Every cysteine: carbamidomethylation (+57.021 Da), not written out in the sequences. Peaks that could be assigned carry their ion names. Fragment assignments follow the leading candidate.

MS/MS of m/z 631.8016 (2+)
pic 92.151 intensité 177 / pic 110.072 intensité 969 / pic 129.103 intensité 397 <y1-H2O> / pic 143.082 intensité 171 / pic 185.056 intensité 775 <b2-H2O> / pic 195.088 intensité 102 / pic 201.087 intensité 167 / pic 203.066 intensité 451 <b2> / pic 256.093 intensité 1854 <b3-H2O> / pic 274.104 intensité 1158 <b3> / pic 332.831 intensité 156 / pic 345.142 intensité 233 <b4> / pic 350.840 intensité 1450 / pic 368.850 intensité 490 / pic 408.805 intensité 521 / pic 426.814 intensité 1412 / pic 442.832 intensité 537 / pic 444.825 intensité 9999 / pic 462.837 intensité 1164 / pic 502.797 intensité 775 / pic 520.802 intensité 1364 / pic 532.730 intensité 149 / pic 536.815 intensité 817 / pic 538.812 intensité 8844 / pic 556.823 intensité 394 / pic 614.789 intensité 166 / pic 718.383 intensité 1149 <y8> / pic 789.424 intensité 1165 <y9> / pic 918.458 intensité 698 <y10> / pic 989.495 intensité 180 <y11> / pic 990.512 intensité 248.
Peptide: DSAAEASGGAGNKK (good)
Formula: C49H83N17O22 | Precursor error: -1.0 ppm | Share of listed intensity explained: 21% | Bond coverage: 5 of 13 | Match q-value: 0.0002 | Neutral mass: 1261.589 Da | Residues the ladder does not order: D1-S2, S7-K14

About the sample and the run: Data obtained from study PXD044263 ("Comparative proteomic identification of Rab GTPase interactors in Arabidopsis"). Taxon: Arabidopsis thaliana. The sample: strain: Col-0; material: roots; treatment: naphthyl acetic acid; dose: 5 µM; time: 3 days after treatment (17 days growth); medium: 0.3x Murashige and Skoog, 1% sucrose, liquid; extract: anti-GFP co-immunoprecipitation of crosslinked microsomes. Digested with trypsin. Source instrument: Q Exactive.